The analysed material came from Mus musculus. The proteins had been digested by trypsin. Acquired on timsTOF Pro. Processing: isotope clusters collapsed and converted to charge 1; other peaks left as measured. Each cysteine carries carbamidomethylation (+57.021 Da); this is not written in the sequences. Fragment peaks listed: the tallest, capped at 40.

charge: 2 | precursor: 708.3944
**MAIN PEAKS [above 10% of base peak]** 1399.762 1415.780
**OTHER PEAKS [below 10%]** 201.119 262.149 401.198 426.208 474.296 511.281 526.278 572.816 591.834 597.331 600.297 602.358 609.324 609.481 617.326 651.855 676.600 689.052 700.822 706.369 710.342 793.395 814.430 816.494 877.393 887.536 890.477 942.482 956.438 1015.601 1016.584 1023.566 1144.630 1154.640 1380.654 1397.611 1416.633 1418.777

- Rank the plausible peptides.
  LSAEQAK(hib)QLVSR (90%)

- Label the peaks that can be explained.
  262.15 y2, 401.20 b4, 474.30 y4, 572.82 y9++, 600.30 b6, 602.36 y5, 651.86 y11++, 814.43 b7, 816.49 y6, 887.54 y7, 942.48 b8, 1015.60 y8, 1144.63 y9, 1154.64 b10, 1415.78 precursor

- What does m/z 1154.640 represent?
  Peak m/z 1154.640 -> b10: the first 10 residues (LSAEQAKQLV), charge 1+.